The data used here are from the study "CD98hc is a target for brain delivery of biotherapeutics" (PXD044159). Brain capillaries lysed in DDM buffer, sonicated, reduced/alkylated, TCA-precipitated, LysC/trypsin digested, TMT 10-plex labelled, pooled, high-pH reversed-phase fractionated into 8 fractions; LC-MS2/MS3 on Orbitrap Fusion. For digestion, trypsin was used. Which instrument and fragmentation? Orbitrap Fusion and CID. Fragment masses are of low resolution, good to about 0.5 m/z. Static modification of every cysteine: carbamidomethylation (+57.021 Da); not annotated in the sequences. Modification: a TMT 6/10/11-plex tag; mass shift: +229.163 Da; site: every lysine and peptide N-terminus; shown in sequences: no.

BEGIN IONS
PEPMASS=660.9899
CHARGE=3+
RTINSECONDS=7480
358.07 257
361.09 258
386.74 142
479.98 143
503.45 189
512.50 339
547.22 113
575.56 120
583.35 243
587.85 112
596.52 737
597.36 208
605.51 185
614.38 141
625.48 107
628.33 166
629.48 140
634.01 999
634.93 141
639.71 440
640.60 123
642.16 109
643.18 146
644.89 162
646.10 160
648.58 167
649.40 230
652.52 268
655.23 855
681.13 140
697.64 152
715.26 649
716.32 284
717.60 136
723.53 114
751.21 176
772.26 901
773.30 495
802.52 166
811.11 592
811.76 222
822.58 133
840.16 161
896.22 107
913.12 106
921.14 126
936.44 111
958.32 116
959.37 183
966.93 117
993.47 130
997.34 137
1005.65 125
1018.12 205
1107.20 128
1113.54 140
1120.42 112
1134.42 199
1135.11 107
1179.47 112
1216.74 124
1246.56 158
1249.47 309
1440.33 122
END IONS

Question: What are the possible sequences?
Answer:
- YWTAANSWGPAWGER | 99%

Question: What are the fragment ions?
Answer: 634.01 b9 2+, 772.26 y7, 655.23 p-H2O 3+, 596.52 b8-H2O 2+, 715.26 y6, 811.11 b12 2+, 773.30 y7 isotope, 512.50 b7 2+, 716.32 y6 isotope, 361.09 y3, 358.07 y6 2+, 605.51 b8 2+, 751.21 b4, 479.98 y8 2+, 386.74 y7 2+, 958.32 y8, 547.22 y4, 936.44 b6

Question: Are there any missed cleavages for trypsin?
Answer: No missed cleavages.